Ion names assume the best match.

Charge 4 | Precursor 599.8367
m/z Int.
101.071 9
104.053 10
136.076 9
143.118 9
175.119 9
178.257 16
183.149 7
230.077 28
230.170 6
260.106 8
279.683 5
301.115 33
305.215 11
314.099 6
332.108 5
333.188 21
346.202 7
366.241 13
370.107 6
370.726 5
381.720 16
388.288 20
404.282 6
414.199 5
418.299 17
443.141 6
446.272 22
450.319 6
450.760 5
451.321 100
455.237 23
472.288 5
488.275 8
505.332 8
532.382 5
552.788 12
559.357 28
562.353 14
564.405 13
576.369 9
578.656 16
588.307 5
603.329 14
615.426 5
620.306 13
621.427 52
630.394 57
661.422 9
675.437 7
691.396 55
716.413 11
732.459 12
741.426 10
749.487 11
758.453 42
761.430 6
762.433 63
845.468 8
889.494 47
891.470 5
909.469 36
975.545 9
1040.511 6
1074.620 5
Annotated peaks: 451.321 [y1 +K[+304.2071]] | 564.405 [y2 +L] | 621.427 [y3 +G] | 749.487 [y4 +Q] | 761.430 [y15+++] | 230.077 [b2 +ND] | 301.115 [b3 +A] | 414.199 [b4 +L] | 975.545 [b6 +EK[+304.2071]] | 488.275 [b6++] | 1074.620 [b7 +V] | 732.459 [y4-NH3] | 314.099 [int. DDT-H2O] | 332.108 [int. DDT] | 661.422 [int. EK[+304.2071]V] | 675.437 [int. LEK[+304.2071]] | 101.071 [imm(Q)] | 305.215 [tag ion]
What it could be:
  NDALEK[+304.2071]VEDDTLQGLK[+304.2071] (almost certain)
Mods: a TMTpro tag on K6 and a TMTpro tag on K16; Molecular formula: C91[13C]14H176N22[15N]4O36; Calculated monoisotopic mass: 2395.3092 Da; Mass error: +3.6 ppm; Bond coverage: 10 of 15; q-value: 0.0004; Precursor neutral mass: 2395.318 Da; Order taken from the database: E5-K6, E8-L12

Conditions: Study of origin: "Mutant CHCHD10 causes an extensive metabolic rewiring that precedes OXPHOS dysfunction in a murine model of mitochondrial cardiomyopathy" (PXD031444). Sample from Mus musculus. Recorded for this sample: material: heart. The digest was prepared with trypsin. Recorded with HCD fragmentation (instrument: Orbitrap Fusion Lumos).